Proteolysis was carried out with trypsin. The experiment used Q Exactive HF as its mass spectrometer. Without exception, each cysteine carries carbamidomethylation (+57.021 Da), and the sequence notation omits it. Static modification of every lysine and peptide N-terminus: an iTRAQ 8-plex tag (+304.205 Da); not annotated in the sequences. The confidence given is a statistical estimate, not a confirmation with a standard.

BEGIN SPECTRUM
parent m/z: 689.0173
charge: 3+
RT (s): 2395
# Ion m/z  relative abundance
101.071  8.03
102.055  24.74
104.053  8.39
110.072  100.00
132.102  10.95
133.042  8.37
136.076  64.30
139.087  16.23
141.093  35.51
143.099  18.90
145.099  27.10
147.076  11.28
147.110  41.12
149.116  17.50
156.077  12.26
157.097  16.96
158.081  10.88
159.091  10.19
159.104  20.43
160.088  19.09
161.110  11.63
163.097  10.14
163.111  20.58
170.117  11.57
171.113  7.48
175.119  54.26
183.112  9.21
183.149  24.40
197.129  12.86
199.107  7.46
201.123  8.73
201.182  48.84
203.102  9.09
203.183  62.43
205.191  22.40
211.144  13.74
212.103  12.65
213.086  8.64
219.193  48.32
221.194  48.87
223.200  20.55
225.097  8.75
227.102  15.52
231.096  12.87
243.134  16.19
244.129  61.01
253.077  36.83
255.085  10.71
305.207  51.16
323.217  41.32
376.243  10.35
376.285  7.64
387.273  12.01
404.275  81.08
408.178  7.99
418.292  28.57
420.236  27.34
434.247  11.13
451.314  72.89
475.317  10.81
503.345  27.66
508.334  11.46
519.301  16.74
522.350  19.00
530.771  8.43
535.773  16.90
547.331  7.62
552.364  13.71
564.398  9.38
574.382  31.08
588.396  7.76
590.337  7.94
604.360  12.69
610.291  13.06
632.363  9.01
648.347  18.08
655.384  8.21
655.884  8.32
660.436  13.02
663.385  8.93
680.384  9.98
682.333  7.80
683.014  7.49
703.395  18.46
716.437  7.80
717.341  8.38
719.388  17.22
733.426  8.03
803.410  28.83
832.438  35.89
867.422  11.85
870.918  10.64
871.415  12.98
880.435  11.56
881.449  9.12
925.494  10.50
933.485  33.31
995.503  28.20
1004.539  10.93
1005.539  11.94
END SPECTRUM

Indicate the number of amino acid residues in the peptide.
It has 15 residues.

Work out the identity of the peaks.
  175.119 y1
  632.363 y5
  703.395 y6
  832.438 y7
  995.503 y8
  420.236 b1
  519.301 b2
  648.347 b3
  719.388 b4
  933.485 b6
  535.773 b7++
  717.341 b10++
  880.435 b13++
  683.014 p-H2O+++
  102.055 imm(E)
  104.053 imm(M)
  110.072 imm(H)
  136.076 imm(Y)

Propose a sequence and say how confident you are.
- DVEAVDHYEAVNIMR - 99%

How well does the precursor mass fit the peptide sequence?
With a calculated m/z of 689.0157, the error comes to +2.3 ppm.

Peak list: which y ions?
y1, y5, y6, y7 and y8.

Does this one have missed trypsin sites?
Missed cleavages: none.

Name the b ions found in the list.
b1, b2, b3, b4, b6, b7, b10 and b13.